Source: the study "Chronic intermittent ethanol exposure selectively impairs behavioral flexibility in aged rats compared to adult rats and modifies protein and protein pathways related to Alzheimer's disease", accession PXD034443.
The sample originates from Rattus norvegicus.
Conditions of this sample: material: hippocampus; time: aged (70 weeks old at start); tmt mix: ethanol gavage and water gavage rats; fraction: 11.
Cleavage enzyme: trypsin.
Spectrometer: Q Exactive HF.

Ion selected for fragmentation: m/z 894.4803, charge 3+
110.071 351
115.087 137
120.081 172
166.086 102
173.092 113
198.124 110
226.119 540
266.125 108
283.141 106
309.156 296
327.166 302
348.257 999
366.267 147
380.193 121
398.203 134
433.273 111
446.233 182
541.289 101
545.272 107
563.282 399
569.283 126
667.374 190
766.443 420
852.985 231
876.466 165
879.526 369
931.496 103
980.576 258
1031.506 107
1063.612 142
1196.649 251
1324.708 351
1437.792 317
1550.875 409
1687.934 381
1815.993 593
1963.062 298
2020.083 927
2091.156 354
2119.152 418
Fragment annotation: y1 = 166.086, y5 = 563.282, b1 = 433.273, b3 = 667.374, b4 = 766.443, b5 = 879.526, b6 = 980.576, b8 = 1196.649, b9 = 1324.708, b10 = 1437.792, b11 = 1550.875, b12 = 1687.934, b13 = 1815.993, b14 = 1963.062, b15 = 2020.083, b16 = 2119.152, y5-H2O = 545.272, b7-H2O = 1063.612, a16 = 2091.156, internal TA = 173.092, internal PQ-CO = 198.124, internal PQ = 226.119, internal HQ = 266.125, internal PQT-H2O = 309.156, internal PQT = 327.166, internal PQTA = 398.203, Imm-H = 110.071, Imm-F = 120.081
Rank 1: (+304.21)-QSFVLTTDQIIHQFGVPQTAF
Match confidence: very high
Molecular formula: C118[13C]7H190N28[15N]2O35 | Monoisotopic mass: 2680.4185 Da | Explained intensity: 77% | Source protein: Jouberin (Ahi1, Q6DTM3) | Location: 870-890 | Specificity: one end was not made by the enzyme | Residues the ladder does not order: S2-F3, T7-D8, P17-A20